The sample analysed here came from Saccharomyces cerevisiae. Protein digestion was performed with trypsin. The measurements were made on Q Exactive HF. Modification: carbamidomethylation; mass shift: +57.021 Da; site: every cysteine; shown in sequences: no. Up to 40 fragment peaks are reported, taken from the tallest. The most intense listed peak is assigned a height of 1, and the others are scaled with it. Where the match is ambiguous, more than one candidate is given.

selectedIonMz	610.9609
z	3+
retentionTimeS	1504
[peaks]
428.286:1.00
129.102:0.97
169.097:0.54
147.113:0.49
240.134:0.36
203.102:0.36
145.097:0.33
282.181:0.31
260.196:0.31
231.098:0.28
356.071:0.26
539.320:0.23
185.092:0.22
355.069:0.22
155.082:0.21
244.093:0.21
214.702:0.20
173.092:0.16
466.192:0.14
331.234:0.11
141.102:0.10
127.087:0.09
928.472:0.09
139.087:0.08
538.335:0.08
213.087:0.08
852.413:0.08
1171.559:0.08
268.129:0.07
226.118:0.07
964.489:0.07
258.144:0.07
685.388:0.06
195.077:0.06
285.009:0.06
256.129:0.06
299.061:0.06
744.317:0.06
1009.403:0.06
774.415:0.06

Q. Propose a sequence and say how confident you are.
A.
1. ATTEEKDQDQEQPALK: very high, 99%

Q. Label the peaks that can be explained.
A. y4+ (428.29); y1-H2O+ (129.10); y1+ (147.11); a2+ (145.10); int(PAL) (282.18); y2+ (260.20); y5-NH3+ (539.32); b2-H2O+ (155.08); b2+ (173.09); y3+ (331.23); y8+ (928.47); y10+ (1171.56); y6+ (685.39); b3-H2O+ (256.13)

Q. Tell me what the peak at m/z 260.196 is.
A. m/z 260.196 corresponds to y2+, i.e. the last 2 residues (LK), charge 1+.